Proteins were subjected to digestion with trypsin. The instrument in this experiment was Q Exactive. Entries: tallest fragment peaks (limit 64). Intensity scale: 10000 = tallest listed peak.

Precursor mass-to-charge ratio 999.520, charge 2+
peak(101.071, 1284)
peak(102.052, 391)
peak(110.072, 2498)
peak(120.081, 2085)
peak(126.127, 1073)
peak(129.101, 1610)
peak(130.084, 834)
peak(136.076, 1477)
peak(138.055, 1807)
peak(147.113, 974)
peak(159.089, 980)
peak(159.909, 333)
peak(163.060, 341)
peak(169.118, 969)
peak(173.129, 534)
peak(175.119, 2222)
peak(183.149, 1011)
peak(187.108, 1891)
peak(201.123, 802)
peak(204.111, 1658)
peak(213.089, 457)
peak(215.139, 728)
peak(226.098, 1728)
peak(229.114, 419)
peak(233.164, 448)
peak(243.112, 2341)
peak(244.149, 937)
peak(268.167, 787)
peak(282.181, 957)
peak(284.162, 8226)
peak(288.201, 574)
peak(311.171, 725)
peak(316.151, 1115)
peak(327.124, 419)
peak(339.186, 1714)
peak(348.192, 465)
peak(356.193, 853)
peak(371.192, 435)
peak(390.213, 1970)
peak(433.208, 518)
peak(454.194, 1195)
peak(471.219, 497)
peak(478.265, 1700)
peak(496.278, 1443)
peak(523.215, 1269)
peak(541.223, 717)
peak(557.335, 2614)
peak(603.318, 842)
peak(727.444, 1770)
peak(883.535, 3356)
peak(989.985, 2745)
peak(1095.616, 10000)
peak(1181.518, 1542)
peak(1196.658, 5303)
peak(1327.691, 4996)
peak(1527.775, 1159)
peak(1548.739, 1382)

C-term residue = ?
It is arginine (R).

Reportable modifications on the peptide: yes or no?
No, there is none to report.

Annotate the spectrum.
175.12  y1+
288.20  y2+
557.34  y5+
727.44  y7+
883.54  y9+
1095.62  y11+
1196.66  y12+
1327.69  y13+
243.11  b2+
356.19  b3+
471.22  b4+
454.19  b4-NH3+
541.22  b5-NH3+
101.07  a1+
173.13  internal SL-CO
201.12  internal SL
213.09  internal PD
268.17  internal GLP
316.15  internal IDS
433.21  internal SLMT

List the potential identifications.
#1 QNIDSLMTPDGVGLPTALR 0.99

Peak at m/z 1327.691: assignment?
For m/z 1327.691, the assignment is y13+: the last 13 residues (MTPDGVGLPTALR), charge 1+.

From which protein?
Vir like m6A methyltransferase associated (VIRMA, A0A1D5PLG6), residues 925 to 943.